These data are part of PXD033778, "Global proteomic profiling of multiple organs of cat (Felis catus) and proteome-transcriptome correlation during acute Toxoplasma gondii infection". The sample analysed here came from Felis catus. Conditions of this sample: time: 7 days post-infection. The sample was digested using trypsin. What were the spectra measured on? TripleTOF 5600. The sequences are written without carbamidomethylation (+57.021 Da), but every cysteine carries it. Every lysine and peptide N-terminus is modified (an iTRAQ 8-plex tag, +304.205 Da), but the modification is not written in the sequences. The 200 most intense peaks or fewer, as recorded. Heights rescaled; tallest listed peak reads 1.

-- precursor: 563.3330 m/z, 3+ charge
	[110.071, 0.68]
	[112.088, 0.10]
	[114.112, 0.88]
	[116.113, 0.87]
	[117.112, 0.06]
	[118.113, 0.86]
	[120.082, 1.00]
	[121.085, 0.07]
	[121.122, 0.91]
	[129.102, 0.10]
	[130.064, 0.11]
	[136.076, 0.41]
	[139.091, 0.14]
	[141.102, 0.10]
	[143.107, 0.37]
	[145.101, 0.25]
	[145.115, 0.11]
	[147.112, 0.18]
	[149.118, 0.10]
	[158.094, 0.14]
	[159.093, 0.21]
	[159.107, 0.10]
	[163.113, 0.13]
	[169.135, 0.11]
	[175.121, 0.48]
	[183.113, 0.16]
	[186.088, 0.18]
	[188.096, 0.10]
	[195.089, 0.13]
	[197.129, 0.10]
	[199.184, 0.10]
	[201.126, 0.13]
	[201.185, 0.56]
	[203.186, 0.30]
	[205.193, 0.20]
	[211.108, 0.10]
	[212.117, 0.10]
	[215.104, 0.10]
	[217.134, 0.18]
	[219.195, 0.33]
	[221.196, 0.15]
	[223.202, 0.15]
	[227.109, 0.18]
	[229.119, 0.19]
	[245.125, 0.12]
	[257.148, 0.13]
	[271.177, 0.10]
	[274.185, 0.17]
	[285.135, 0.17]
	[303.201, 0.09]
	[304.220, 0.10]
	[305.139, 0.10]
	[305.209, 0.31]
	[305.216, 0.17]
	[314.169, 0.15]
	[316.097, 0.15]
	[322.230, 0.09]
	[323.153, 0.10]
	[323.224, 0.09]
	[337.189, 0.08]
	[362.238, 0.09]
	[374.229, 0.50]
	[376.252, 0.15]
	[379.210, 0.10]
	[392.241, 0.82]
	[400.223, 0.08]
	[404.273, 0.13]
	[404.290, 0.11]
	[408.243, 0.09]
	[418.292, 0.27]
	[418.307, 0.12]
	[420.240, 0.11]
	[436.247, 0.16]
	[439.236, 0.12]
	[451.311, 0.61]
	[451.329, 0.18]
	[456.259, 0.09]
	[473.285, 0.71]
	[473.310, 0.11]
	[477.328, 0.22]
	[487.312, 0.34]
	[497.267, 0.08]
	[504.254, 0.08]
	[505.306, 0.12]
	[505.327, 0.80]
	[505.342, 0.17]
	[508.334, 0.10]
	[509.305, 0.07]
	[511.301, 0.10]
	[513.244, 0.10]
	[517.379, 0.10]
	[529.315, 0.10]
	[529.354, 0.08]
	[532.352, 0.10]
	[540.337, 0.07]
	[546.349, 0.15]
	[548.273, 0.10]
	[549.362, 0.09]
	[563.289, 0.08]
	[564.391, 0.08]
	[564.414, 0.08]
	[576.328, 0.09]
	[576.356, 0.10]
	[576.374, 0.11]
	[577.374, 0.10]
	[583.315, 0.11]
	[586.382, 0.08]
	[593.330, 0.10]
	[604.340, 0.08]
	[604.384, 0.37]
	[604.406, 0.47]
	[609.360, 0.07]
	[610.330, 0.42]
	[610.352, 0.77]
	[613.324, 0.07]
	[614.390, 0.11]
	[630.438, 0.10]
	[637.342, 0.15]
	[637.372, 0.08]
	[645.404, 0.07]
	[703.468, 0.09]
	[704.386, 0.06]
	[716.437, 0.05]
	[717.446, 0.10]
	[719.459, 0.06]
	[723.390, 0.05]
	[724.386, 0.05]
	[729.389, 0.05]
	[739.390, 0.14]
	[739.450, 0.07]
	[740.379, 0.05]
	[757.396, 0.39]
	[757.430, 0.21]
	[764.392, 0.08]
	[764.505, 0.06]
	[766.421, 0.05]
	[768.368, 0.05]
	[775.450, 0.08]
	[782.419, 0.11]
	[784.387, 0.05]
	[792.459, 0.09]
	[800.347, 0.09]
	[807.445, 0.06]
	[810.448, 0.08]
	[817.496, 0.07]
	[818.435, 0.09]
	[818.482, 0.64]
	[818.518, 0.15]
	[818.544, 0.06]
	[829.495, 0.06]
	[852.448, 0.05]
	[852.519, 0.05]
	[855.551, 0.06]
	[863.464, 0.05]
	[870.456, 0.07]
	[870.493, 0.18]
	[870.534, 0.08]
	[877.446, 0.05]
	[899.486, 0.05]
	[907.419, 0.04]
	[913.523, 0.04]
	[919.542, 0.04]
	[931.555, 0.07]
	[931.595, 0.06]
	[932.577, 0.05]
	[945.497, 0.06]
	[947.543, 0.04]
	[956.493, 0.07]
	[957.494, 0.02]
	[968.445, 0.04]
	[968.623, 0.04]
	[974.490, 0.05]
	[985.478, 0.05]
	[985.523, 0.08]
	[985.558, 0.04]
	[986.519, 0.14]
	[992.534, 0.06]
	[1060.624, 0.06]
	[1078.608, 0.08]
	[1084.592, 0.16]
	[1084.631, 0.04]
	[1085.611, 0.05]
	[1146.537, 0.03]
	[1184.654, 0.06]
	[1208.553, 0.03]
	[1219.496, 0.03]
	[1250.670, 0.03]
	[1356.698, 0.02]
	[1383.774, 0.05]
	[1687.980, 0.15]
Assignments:
m/z 110.071: imm H
m/z 112.088: imm R-NH3
m/z 114.112: reporter ion
m/z 116.113: reporter ion
m/z 117.112: reporter ion
m/z 118.113: reporter ion
m/z 121.122: reporter ion
m/z 158.094: y1-NH3
m/z 175.121: y1
m/z 271.177: y2-NH3
m/z 314.169: internal VVD
m/z 379.210: y6^2+
m/z 392.241: b1
m/z 456.259: y4-NH3
m/z 473.285: y4
m/z 477.328: a2
m/z 487.312: b2-H2O
m/z 505.327: b2
m/z 513.244: internal DLFH
m/z 586.382: b3-H2O
m/z 604.406: b3
m/z 610.352: y5
m/z 703.468: b4
m/z 740.379: y6-NH3
m/z 757.396: y6
m/z 757.430: b11^2+
m/z 818.482: b5
m/z 870.493: y7
m/z 985.523: y8
m/z 1060.624: b7-H2O
m/z 1084.592: y9
m/z 1383.774: b10-NH3
m/z 1687.980: parent
Candidates, best first:
1. SIVVDLFHGQLR (fairly confident, 90%)
Monoisotopic mass: 1686.9724 Da; Explained intensity: 38%; Bond coverage: 9 of 11; Neutral mass: 1686.977 Da; Order not fixed by the main ion series: G9-L11